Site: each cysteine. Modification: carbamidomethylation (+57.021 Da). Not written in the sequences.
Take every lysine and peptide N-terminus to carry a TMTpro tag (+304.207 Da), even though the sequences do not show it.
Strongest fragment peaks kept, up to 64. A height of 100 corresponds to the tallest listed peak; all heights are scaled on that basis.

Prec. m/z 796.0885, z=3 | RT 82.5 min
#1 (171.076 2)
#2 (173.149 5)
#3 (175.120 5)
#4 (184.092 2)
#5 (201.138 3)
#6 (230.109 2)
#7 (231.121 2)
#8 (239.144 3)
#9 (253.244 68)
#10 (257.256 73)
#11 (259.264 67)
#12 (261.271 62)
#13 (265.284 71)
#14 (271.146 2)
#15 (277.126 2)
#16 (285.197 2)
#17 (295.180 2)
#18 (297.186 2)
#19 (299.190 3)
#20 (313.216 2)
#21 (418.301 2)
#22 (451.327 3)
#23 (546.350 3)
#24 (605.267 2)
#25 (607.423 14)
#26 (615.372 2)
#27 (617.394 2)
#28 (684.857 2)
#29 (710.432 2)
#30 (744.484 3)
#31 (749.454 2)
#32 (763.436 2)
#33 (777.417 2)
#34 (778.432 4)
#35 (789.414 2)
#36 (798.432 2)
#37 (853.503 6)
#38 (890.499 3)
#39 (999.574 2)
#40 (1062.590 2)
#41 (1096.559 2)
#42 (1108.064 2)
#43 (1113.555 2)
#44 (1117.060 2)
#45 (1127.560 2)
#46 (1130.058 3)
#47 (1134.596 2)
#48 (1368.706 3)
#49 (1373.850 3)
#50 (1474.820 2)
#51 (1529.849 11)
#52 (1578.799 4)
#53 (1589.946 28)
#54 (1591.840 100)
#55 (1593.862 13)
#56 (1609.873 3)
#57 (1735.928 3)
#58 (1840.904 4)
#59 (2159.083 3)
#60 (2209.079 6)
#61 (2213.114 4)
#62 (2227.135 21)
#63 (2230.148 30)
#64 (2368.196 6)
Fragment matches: 175.120 y1; 607.423 y2; 853.503 y4; 1096.559 y7; 1368.706 y10; 684.857 y10(2+); 1840.904 y14; 418.301 b1; 546.350 b2; 617.394 b3; 777.417 b4; 890.499 b5; 1591.840 y12-H2O
Best hit: LQACLQGQSGADMDKR (prob. 99%)
Calculated monoisotopic mass: 2385.2390 Da
Precursor error: +2.0 ppm
Cleavages seen: 10 of 15
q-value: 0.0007
Observed mass: 2385.244 Da
Order not fixed by the main ion series: G7-S9, G10-D12, M13-D14

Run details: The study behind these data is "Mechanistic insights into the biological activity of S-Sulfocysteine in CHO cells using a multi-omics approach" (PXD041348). Taxon: Cricetulus griseus. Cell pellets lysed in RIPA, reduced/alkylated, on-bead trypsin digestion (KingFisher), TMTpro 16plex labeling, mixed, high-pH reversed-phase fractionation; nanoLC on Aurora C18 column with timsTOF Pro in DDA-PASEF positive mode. Recorded for this sample: run type: fraction series; strain: CHO-K1 GS; material: cells; extract: tryptic peptides, high pH reversed-phase fraction; fraction: fraction 3. Protein cleavage by trypsin. Analysis was carried out on timsTOF Pro.